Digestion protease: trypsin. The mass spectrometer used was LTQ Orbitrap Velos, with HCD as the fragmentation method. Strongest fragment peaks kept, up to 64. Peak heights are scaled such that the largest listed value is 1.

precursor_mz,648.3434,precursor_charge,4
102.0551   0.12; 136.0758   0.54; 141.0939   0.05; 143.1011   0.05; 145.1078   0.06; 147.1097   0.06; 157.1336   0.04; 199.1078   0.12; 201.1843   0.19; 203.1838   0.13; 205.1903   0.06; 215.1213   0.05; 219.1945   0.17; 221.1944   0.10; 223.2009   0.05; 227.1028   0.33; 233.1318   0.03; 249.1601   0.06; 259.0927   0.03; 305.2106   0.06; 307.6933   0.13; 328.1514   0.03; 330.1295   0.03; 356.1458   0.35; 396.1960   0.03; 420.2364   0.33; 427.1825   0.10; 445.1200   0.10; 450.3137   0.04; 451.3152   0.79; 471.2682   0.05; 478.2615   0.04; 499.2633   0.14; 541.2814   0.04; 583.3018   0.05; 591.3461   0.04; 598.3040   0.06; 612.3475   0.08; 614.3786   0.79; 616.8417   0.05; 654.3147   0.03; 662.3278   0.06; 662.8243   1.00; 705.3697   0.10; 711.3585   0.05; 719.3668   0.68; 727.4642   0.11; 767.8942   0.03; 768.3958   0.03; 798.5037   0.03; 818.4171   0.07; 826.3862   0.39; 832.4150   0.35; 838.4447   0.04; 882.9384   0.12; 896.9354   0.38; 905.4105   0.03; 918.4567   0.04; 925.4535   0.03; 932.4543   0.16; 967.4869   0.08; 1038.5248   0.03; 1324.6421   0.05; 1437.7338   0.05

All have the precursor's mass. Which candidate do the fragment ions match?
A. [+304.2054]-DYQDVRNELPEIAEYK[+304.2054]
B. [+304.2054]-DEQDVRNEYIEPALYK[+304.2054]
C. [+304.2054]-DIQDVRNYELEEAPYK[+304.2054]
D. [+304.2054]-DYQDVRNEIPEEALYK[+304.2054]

D, namely [+304.2054]-DYQDVRNEIPEEALYK[+304.2054].

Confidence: firm, 99%
Fragment matches:
mz,ion
662.8243,b8^2
451.3152,y1
614.3786,y2
719.3668,b9^2
136.0758,Imm-Y
826.3862,b4
896.9354,b12^2
356.1458,int(PEE)
832.4150,b11^2
227.1028,int(PE)
420.2364,b1
932.4543,b13^2
499.2633,int(QDVR)
307.6933,y2^2
199.1078,int(PE-CO)
102.0551,Imm-E
727.4642,y3
427.1825,int(PEEA)
305.2106,intact tag
598.3040,b7^2
1437.7338,b9
583.3018,b2
1324.6421,b8
711.3585,b3
541.2814,b6^2
654.3147,b8-NH3^2
768.3958,b10^2 isotope
259.0927,int(EE)
925.4535,b5
767.8942,b10^2
798.5037,y4
330.1295,int(EEA)